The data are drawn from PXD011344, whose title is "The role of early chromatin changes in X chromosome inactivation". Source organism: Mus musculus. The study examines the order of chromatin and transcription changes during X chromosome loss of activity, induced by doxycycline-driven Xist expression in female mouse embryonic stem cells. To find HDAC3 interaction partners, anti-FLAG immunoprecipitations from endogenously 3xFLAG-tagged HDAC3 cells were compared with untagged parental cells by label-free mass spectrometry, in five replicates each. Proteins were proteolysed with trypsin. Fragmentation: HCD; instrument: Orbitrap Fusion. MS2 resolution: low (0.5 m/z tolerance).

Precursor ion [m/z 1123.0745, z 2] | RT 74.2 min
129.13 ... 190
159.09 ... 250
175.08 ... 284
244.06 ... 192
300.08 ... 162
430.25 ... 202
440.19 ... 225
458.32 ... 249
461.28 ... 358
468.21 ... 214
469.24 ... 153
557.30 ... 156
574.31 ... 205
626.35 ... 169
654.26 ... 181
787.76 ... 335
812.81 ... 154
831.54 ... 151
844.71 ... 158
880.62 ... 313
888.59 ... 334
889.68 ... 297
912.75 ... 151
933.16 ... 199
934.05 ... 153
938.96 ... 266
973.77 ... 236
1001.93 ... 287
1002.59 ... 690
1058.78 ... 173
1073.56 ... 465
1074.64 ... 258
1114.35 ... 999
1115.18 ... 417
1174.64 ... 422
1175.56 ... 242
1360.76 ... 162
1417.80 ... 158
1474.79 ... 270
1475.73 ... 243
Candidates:
  EIGWADVGGWTGQGGSILGTKR (high, 99%)
Modifications: none
Precursor error: +2.5 ppm
Matched intensity: 66%
Backbone bonds with an ion: 16 of 21
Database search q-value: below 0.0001
Organism: Mus musculus
Fragment matches: precursor-H2O²⁺ at 1114.35 | y11 at 1073.56 | y12 at 1174.64 | y4 at 461.28 | y16²⁺ at 787.76 | y9 at 888.59 | y18²⁺ at 880.62 | y20²⁺ at 1001.93 | y1 at 175.08 | y15 at 1474.79 | y11 M+1 at 1074.64 | Imm-W at 159.09 | a4 at 458.32 | y15 M+1 at 1475.73 | y12 M+1 at 1175.56 | y19²⁺ at 973.77 | b4-H2O at 468.21 | y5 at 574.31 | b6-H2O at 654.26 | y21²⁺ at 1058.78 | b3 at 300.08 | y13 at 1360.76 | y14 at 1417.80 | b5 at 557.30 | y8 at 831.54